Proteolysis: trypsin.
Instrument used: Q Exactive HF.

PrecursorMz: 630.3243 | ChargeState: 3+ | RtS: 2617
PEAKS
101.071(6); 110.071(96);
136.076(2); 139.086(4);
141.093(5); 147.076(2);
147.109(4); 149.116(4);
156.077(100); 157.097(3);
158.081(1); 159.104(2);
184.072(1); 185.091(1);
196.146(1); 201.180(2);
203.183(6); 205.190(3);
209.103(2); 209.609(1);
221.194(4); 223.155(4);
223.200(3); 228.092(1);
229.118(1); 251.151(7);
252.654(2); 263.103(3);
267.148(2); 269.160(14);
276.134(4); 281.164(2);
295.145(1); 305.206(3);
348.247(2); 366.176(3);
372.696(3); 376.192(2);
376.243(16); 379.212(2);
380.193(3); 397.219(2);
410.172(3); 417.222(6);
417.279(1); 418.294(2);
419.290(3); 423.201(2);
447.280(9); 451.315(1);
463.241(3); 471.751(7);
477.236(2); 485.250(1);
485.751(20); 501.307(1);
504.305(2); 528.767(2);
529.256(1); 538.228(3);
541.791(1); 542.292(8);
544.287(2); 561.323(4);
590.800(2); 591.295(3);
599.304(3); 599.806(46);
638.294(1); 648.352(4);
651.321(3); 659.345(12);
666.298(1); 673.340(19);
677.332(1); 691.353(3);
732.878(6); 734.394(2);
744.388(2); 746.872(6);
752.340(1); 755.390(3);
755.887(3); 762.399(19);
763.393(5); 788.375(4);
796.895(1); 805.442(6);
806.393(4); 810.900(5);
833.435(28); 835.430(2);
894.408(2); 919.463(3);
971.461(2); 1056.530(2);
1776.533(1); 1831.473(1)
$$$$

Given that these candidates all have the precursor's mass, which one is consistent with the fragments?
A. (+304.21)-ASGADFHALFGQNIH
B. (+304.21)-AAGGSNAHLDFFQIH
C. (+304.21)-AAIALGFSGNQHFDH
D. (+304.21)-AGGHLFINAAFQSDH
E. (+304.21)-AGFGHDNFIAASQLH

Option B. Totals of matched b and y ions: 4 for A, 22 for B, 3 for C, 2 for D and 6 for E.

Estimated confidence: almost certain, 99%
Fragment matches:
- 101.07: imm(Q)
- 110.07: imm(H)
- 156.08: y1+
- 209.10: AH internal
- 229.12: LD internal
- 251.15: y2-H2O+
- 263.10: DF internal
- 267.15: FF-CO internal
- 269.16: y2+
- 276.13: FQ internal
- 295.15: FF internal
- 348.25: a1+
- 366.18: HLD internal
- 376.24: b1+
- 380.19: y3-NH3+
- 397.22: y3+
- 410.17: DFF internal
- 419.29: a2+
- 423.20: FFQ internal
- 447.28: b2+
- 477.24: b8-NH3++
- 485.75: b8++
- 504.31: b3+
- 528.77: y8++
- 538.23: DFFQ internal
- 542.29: b9++
- 544.29: y4+
- 561.32: b4+
- 590.80: b10-H2O++
- 591.30: b10-NH3++
- 599.81: b10++
- 648.35: b5+
- 673.34: b11++
- 691.35: y5+
- 744.39: b6-H2O+
- 746.87: b12++
- 762.40: b6+
- 788.38: y6-H2O+
- 805.44: a7+
- 806.39: y6+
- 810.90: b13++
- 833.44: b7+
- 919.46: y7+
- 1056.53: y8+